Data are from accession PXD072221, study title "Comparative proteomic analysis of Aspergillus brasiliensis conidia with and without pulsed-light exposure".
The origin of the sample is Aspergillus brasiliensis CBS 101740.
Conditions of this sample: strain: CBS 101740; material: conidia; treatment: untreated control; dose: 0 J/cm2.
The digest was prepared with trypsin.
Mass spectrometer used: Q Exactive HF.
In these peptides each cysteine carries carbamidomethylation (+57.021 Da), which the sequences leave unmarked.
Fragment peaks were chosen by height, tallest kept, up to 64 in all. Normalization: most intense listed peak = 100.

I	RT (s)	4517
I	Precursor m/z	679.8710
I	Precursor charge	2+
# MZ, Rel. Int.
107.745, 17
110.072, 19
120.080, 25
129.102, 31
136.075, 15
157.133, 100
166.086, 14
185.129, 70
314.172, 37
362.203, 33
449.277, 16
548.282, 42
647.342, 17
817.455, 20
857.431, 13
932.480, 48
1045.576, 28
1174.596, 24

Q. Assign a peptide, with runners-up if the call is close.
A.
#1 AIEIDGLVWGASK, 99%

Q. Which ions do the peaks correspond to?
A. {"129.102": "y(1)-H2O", "157.133": "a(2)", "185.129": "b(2)", "314.172": "b(3)", "362.203": "y(4)", "548.282": "y(5)", "647.342": "y(6)", "817.455": "y(8)", "932.480": "y(9)", "1045.576": "y(10)", "1174.596": "y(11)"}